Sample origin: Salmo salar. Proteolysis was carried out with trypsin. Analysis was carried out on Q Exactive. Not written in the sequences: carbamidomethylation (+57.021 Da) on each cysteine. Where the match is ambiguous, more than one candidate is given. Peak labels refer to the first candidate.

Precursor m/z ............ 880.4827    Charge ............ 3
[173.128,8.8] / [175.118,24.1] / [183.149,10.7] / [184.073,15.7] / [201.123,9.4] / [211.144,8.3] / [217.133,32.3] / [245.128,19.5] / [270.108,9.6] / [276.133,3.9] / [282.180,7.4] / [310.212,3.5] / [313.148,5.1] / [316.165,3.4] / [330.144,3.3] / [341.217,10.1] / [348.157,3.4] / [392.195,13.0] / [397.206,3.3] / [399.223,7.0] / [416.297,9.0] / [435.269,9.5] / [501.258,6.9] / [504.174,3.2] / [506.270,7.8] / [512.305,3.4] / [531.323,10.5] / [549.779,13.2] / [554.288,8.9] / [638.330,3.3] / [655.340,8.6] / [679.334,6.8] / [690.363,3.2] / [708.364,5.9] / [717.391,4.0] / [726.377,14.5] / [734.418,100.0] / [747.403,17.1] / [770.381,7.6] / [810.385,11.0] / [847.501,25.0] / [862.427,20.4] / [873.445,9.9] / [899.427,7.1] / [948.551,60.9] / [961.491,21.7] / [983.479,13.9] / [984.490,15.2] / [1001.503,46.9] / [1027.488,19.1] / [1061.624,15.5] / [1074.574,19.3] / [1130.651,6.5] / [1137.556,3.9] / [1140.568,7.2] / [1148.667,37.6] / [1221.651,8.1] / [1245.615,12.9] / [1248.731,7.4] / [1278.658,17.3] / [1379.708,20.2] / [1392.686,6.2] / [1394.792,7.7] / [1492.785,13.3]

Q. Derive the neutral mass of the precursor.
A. M = (m/z − 1.00728) × 3 = 2638.426 Da.

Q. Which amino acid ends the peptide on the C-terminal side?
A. R (arginine).

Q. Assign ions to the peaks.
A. 175.118 (y(1)), 734.418 (y(6)), 847.501 (y(7)), 948.551 (y(8)), 1061.624 (y(9)), 531.323 (y(9)++), 1148.667 (y(10)), 1394.792 (y(12)), 554.288 (b(6)), 655.340 (b(7)), 726.377 (b(8)), 873.445 (b(9)), 1001.503 (b(10)), 1245.615 (b(12)), 1392.686 (b(13)), 717.391 (y(6)-NH3), 1130.651 (y(10)-H2O), 708.364 (b(8)-H2O), 983.479 (b(10)-H2O), 984.490 (b(10)-NH3), 173.128 (SL-CO internal), 183.149 (LP-CO internal), 201.123 (SL internal), 211.144 (LP internal), 217.133 (PF-CO internal), 245.128 (PF internal), 276.133 (FQ internal), 313.148 (PNT internal), 330.144 (PYS-H2O internal), 348.157 (PYS internal), 392.195 (PFF internal)

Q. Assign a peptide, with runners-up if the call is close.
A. APNTGLTAFQPFFVSLTLPYSVIR (very strong, 98%)

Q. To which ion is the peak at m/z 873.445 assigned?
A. Assignment for m/z 873.445: b(9), i.e. the first 9 residues (APNTGLTAF), charge 1+.

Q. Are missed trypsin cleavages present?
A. Missed cleavages: none.

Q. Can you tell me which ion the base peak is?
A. That peak, m/z 734.418, is y(6): the last 6 residues (PYSVIR), charge 1+.

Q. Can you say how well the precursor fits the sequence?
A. The theoretical value, m/z 880.4792, yields a relative error of +3.9 ppm.